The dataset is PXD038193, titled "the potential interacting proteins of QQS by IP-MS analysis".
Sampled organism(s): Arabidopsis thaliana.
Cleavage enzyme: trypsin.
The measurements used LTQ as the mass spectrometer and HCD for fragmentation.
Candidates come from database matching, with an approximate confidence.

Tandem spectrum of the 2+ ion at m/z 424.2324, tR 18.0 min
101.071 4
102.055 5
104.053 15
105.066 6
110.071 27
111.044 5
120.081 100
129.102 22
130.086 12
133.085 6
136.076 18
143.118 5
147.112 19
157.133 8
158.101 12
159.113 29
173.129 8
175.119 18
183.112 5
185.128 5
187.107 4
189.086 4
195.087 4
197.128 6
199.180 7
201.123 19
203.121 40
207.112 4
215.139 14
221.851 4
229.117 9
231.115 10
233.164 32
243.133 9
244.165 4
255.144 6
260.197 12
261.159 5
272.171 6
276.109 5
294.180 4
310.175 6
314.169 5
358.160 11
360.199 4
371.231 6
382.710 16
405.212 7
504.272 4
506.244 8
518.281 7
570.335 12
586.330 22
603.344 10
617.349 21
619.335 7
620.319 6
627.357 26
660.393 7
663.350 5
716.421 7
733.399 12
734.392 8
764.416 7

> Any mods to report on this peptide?
No reportable modification.

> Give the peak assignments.
102.06: imm. E
104.05: imm. M
129.10: y1-H2O
130.09: y1-NH3
147.11: y1
203.12: a2
231.12: b2
260.20: y2
371.23: y3-H2O
518.28: y4
617.35: y5
716.42: y6

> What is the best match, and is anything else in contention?
MVVEEIK
Conf.: 98%
Probable second peptide in the scan: FLSC(cam)HGPLANR, 3+, precursor 424.55. Ions: y1 175.12, b2 261.16, y3 360.20, y5 570.34, y6 627.36, y7 764.42